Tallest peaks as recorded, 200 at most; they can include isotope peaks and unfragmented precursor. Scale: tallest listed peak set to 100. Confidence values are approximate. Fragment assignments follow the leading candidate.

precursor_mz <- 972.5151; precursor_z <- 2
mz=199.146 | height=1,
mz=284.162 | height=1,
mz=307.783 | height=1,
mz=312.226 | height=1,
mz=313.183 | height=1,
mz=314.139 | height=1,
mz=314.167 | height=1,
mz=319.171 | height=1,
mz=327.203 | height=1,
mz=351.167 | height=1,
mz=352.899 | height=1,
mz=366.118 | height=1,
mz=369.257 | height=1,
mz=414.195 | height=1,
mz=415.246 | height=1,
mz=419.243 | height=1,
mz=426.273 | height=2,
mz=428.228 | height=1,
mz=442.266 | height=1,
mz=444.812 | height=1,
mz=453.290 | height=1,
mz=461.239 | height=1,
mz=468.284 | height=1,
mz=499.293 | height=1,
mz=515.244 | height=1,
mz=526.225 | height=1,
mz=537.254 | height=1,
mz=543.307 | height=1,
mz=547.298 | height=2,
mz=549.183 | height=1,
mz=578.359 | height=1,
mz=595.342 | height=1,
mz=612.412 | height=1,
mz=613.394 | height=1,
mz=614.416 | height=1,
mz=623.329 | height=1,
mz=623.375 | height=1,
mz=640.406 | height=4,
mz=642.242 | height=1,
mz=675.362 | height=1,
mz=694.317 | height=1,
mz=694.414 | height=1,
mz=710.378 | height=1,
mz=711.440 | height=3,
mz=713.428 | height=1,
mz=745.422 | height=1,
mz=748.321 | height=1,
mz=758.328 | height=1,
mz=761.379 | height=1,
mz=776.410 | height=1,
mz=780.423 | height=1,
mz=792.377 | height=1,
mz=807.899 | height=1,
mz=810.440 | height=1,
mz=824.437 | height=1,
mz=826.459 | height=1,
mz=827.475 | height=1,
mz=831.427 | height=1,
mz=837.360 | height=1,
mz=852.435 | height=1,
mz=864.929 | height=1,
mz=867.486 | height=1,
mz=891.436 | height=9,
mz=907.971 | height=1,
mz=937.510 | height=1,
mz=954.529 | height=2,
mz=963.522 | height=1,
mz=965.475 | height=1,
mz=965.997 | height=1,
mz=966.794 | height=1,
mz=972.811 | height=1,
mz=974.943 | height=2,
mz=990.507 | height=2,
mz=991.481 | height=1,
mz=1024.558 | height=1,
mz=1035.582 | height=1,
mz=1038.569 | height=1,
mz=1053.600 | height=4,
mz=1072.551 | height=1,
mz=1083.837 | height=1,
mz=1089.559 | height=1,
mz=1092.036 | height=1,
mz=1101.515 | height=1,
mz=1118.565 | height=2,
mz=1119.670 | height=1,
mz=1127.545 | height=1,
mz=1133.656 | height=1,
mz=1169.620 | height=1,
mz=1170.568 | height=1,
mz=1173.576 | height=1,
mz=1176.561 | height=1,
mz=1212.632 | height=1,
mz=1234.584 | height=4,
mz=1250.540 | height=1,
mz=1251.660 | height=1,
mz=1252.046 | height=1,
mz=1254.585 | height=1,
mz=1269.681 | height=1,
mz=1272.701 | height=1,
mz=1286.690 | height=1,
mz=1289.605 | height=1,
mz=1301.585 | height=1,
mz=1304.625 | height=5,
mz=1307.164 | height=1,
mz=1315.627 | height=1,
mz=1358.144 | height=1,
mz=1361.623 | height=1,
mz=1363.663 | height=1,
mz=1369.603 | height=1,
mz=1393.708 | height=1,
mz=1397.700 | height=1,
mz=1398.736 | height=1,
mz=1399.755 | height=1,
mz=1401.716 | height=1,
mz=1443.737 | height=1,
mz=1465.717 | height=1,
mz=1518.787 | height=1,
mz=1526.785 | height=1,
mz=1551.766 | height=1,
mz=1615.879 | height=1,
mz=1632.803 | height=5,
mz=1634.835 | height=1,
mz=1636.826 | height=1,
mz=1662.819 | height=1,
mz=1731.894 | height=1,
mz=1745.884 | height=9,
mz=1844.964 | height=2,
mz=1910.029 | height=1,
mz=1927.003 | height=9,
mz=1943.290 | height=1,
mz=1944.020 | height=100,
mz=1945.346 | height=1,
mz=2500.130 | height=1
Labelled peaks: 199.146 b2, 312.226 b3, 327.203 int(VLN), 419.243 y3, 426.273 b4, 442.266 int(LNK[hydroxyisobutyryl]), 515.244 int(NK[hydroxyisobutyryl]AD), 547.298 y4, 612.412 a5, 623.375 b5-NH3, 640.406 b5, 675.362 y5, 694.414 b6-NH3, 711.440 b6, 776.410 y6, 807.899 y13-H2O(2+), 826.459 b7, 864.929 y14-NH3(2+), 891.436 y7, 937.510 b8-NH3, 954.529 b8, 963.522 precursor-H2O(2+), 990.507 y8, 1035.582 b9-H2O, 1053.600 b9, 1118.565 y9, 1251.660 b11-H2O, 1269.681 b11, 1304.625 y11, 1632.803 y13, 1745.884 y14, 1844.964 y15, 1944.020 precursor
Potential peptides:
1) VVLNK[hydroxyisobutyryl]ADQVDTQQLMR (90%)
Modifications: hydroxyisobutyrylation on K5 | Theoretical neutral mass: 1943.0146 Da | Matched intensity: 77% | Bonds covered: 13 of 15 | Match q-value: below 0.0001 | From protein: EH domain-containing protein 4 (Ehd4, Q9EQP2) | Precursor neutral mass: 1943.016 Da | Stretches of unproven order: L14-R16

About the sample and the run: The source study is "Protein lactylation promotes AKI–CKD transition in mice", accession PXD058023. The sample comes from Mus musculus. Recorded for this sample: material: kidney. Protein digestion was performed with trypsin. Measured on timsTOF Pro. Peaks come from MaxQuant's processed lists, in which most multiply charged fragments are given as 1+.